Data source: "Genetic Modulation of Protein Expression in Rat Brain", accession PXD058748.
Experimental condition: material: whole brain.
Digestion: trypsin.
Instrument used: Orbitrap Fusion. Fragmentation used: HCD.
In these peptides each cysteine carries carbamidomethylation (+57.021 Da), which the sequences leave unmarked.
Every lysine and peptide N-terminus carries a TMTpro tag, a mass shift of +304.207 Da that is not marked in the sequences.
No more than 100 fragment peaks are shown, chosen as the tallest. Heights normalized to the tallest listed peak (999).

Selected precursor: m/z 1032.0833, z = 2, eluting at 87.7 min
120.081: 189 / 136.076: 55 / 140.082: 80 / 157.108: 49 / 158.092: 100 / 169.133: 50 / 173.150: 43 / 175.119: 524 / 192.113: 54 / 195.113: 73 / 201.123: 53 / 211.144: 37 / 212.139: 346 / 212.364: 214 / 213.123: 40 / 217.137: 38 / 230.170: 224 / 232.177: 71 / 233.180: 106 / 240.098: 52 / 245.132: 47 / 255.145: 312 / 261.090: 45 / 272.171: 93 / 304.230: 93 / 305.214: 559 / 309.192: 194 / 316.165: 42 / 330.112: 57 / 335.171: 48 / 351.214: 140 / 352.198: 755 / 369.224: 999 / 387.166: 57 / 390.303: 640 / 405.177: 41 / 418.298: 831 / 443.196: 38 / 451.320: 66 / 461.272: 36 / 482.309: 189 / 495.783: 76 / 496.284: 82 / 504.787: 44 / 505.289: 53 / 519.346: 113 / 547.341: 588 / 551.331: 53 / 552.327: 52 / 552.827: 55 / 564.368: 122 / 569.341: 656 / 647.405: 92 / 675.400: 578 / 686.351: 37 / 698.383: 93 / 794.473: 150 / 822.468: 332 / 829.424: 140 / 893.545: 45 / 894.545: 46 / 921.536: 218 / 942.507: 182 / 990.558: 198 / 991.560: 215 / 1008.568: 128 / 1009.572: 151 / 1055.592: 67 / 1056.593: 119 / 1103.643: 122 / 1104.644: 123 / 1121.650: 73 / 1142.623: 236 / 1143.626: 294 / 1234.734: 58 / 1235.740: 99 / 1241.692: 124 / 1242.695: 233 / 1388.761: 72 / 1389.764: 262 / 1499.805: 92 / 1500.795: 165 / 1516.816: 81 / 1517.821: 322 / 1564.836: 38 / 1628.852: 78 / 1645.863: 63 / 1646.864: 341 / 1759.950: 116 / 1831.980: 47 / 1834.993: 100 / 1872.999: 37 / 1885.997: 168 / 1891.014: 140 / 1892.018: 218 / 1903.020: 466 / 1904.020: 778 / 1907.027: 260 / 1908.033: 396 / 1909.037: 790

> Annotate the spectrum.
369.224 (y3), 418.298 (b1), 352.198 (y3-NH3), 569.341 (y5), 390.303 (a1), 547.341 (b2), 675.400 (b3), 305.214 (tag ion), 175.119 (y1), 822.468 (b4), 255.145 (y2-NH3), 1143.626 (y10 iso1), 1142.623 (y10), 921.536 (b5), 991.560 (b6-H2O iso1), 990.558 (b6-H2O), 482.309 (y4), 120.081 (imm F), 942.507 (y8), 1009.572 (b6 iso1), 794.473 (a4), 829.424 (y7), 351.214 (y3-H2O), 1008.568 (b6), 1241.692 (y11), 1104.644 (b7-H2O iso1), 1103.643 (b7-H2O), 519.346 (a2), 158.092 (y1-NH3), 698.383 (y6), 272.171 (y2), 647.405 (a3), 1499.805 (y13-NH3), 1516.816 (y13), 195.113 (internal PP), 1121.650 (b7), 1388.761 (y12), 1055.592 (y9), 1645.863 (y14), 1234.734 (b8), 387.166 (internal EQF-H2O), 201.123 (internal SI), 551.331 (y5-H2O), 157.108 (y1-H2O), 245.132 (internal LM), 894.545 (a5 iso1), 893.545 (a5), 261.090 (internal ME), 405.177 (internal EQF), 1564.836 (b11-NH3), 217.137 (internal LM-CO), 211.144 (internal IP)

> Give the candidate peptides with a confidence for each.
LEQFVSILMESIPPR [very high, 99%]

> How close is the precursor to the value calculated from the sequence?
Calculated m/z: 1032.0801; error: +3.1 ppm.